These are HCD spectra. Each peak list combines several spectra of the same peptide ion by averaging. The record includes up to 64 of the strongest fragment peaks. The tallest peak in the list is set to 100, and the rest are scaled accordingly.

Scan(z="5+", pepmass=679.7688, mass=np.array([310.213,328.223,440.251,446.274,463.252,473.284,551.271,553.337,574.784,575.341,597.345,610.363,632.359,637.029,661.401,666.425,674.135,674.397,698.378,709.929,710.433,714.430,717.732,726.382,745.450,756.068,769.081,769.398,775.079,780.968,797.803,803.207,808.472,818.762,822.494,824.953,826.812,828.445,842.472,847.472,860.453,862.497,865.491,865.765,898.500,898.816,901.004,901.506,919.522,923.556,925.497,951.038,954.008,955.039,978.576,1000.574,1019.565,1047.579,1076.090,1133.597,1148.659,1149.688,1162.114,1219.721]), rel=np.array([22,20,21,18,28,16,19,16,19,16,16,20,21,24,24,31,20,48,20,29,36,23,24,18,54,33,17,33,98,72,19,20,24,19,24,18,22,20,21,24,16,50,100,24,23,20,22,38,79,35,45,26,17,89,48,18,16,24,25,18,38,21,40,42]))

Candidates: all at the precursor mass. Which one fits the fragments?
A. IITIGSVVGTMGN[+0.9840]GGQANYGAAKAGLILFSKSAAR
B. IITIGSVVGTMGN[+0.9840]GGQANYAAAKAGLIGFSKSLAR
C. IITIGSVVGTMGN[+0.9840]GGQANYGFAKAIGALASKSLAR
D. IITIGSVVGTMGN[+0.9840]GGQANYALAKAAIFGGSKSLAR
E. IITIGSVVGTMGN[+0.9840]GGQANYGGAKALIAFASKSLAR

The answer is B. b and y ions with a match: 17 for A, 24 for B, 17 for C, 18 for D and 18 for E.

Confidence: 99%
Assigned peaks:
y4	446.274
y6	661.401
y7	808.472
y8	865.491
y9	978.576
y12	1219.721
y12^2+	610.363
y14^2+	709.929
y15^2+	745.450
y16^2+	780.968
y17^2+	862.497
y17^3+	575.341
y18^2+	919.522
y19^2+	955.039
y19^3+	637.029
y21^2+	1047.579
y22^2+	1076.090
y22^3+	717.732
y23^2+	1133.597
y23^3+	756.068
y24^2+	1162.114
y24^3+	775.079
y25^3+	818.762
b3	328.223
y8-H2O	847.472
b3-H2O	310.213
b7-H2O	666.425
b10-H2O	923.556
y14^2+ iso1	710.433